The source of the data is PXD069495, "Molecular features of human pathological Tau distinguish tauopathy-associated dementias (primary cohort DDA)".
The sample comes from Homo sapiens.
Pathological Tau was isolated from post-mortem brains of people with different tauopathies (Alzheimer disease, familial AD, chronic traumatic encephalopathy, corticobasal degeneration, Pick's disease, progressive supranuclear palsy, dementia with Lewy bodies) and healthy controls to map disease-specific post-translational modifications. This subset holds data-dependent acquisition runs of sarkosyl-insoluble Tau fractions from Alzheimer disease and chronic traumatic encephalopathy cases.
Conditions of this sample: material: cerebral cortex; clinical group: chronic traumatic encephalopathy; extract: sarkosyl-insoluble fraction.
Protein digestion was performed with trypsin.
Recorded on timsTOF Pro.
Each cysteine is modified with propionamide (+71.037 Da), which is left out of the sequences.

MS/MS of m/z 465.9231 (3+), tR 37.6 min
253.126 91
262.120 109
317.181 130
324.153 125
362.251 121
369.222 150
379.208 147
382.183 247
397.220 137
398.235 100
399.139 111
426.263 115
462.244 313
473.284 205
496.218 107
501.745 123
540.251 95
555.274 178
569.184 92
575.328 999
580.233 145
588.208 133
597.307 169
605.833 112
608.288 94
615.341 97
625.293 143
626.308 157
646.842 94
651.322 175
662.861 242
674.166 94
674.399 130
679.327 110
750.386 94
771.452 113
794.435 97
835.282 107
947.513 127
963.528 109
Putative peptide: ANGRPEPVITWR (prob. 0.99)
Modifications: none
Elemental formula: C62H98N20O17
Calculated monoisotopic mass: 1394.7419 Da
Precursor error: +4.0 ppm
Intensity explained: 43%
Bond coverage: 6 of 11
From protein: Limbic system-associated membrane protein (LSAMP, Q13449)
Position in protein: 155-166
Species: Homo sapiens
Peptide ends: one end was not made by the enzyme
Interpreted peaks: int(PEP) = 324.15 | b(4)-17 = 382.18 | y(3) = 462.24 | y(4) = 575.33 | a(6) = 597.31 | y(10)^2+ = 605.83 | b(6)-17 = 608.29 | b(6) = 625.29 | y(11)^2+ = 662.86 | y(5) = 674.40 | y(6) = 771.45